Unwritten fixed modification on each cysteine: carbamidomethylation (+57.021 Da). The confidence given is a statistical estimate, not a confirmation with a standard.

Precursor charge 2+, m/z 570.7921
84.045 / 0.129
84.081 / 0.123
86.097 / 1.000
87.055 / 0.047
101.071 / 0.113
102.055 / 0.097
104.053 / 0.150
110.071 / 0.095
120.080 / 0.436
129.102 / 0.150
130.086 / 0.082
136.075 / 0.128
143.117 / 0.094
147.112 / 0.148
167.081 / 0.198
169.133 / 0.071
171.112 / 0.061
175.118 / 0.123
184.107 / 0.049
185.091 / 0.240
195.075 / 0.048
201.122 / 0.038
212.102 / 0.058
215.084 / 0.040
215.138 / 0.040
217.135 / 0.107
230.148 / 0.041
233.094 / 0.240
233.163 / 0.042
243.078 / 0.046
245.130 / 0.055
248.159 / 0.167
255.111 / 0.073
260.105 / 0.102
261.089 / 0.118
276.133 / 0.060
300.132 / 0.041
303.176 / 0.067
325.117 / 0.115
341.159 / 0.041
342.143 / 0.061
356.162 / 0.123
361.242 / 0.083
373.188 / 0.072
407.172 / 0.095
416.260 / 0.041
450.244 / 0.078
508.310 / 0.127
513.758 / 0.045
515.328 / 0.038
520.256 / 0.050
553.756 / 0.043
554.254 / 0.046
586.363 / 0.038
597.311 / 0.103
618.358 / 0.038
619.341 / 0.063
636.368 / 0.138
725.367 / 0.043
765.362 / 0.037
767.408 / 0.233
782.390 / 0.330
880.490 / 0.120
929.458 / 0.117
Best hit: EMLMQFITK (0.99)
Modified residues: none
Molecular formula: C51H85N11O14S2
Share of listed intensity explained: 63%
Bond coverage: 7 of 8
Source protein: Dynamin-2 (DNM2, A0A671YUL6)
Location: 158-166
Precursor neutral mass: 1139.570 Da
Ions assigned: imm. E-H2O 84.045 | imm. K-NH3 84.081 | imm. L/I 86.097 | imm. Q 101.071 | a1 102.055 | imm. M 104.053 | imm. F 120.080 | y1-H2O 129.102 | y1-NH3 130.086 | y1 147.112 | int. IT 215.138 | int. ML-CO 217.135 | y2-H2O 230.148 | a2 233.094 | b2-H2O 243.078 | int. ML 245.130 | y2 248.159 | int. MQ 260.105 | b2 261.089 | int. QF 276.133 | b3-H2O 356.162 | y3 361.242 | int. LMQ 373.188 | int. MQF 407.172 | y4 508.310 | int. LMQF 520.256 | y5-H2O 618.358 | y5-NH3 619.341 | y5 636.368 | y6 767.408 | y7 880.490

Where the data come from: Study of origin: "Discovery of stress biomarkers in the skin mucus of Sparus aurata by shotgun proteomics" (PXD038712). Source species: Sparus aurata. The sample: material: skin mucus; treatment: hypoxia. enzyme=trypsin. Instrument = Q Exactive.